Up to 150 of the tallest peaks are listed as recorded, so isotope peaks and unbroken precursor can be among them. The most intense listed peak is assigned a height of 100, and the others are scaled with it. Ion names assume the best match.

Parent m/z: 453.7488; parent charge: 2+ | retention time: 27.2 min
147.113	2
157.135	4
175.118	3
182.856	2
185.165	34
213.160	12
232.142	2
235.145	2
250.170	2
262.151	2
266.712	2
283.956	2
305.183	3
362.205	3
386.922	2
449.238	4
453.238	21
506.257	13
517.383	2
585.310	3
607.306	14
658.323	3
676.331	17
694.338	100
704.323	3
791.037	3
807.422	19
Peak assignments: 147.113 y1, 305.183 y3, 362.205 y4, 449.238 y5, 506.257 y6, 607.306 y7, 694.338 y8, 807.422 y9, 213.160 b2, 676.331 y8-H2O, 185.165 a2
Proposed sequence: VLSTGSGGTK 50%; VISTGSGGTK 50%
The I/L forms fit the peaks equally well.

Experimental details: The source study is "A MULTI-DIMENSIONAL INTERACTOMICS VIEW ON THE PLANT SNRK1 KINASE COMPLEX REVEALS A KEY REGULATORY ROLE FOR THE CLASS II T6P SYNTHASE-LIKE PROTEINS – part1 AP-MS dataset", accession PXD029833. This one is from Arabidopsis thaliana. The sample was digested using trypsin.